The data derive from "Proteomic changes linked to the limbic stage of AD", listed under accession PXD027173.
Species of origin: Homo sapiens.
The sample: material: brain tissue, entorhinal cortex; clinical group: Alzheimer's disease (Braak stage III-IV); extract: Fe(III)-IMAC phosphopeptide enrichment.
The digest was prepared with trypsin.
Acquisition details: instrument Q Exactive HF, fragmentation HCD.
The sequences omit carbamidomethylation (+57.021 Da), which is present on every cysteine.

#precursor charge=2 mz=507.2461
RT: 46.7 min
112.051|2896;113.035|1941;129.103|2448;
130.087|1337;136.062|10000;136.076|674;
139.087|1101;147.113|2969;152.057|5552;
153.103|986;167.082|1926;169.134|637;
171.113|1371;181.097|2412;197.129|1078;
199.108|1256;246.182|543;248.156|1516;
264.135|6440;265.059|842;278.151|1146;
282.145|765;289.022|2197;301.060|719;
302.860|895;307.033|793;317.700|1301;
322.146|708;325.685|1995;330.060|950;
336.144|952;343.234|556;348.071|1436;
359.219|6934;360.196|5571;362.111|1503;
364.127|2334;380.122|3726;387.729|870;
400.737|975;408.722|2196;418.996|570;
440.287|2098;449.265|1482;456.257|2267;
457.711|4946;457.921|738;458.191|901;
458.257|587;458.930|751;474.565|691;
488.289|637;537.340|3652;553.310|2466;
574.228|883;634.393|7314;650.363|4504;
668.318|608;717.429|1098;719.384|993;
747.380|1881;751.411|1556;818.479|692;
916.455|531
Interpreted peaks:
| m/z | ion |
|---|---|
| 456.26 | y4 |
| 553.31 | y5 +P |
| 650.36 | y6 +P |
| 325.69 | y6++ |
| 457.71 | y8++ +PS(ph) |
| 197.13 | b2 +VP |
| 364.13 | b3 +S(ph) |
| 719.38 | y7-H3PO4 |
| 360.20 | y7-H3PO4++ |
| 408.72 | y8-H3PO4++ |
| 169.13 | a2 |
| 458.26 | precursor-H3PO4++ |
| 264.14 | PPS-H2O internal |
| 282.15 | PPS internal |
| 362.11 | PS(ph)P internal |
Sequence: VPS(ph)PPPSPR (near certain)
PTMs: phosphorylation on S3
Monoisotopic mass: 1012.4743 Da
Error: +3.3 ppm
Intensity explained: 30%
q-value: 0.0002
Observed mass: 1012.478 Da
Order not shown by the fragments: P6-R9